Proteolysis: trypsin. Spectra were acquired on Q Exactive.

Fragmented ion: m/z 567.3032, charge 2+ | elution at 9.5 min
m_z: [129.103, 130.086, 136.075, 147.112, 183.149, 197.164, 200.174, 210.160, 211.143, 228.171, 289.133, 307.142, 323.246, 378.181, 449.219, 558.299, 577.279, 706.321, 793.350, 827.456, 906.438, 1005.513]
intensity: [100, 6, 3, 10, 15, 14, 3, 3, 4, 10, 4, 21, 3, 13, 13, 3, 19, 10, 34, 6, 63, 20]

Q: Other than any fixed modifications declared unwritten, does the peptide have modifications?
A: Yes. To report: carbamidomethylation on C10.

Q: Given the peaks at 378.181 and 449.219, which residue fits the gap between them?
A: That is a gap of 71.038, so it matches alanine (A) (residue mass 71.037).

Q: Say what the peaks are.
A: {"129.103": "y1-H2O", "906.438": "y9", "793.350": "y8", "307.142": "y2", "1005.513": "y10", "577.279": "y6", "378.181": "y3", "449.219": "y4", "706.321": "y7", "147.112": "y1", "228.171": "b2", "130.086": "y1-NH3", "827.456": "b9", "211.143": "b2-NH3", "289.133": "y2-H2O", "558.299": "prec-H2O²⁺", "323.246": "b3-H2O", "200.174": "a2", "210.160": "b2-H2O"}

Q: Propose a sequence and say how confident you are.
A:
* KVLSEGAAAC[Carbamidomethyl]K (confidence 99%)

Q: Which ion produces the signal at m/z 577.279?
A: m/z 577.279 represents y6, namely the last 6 residues (GAAACK), charge 1+.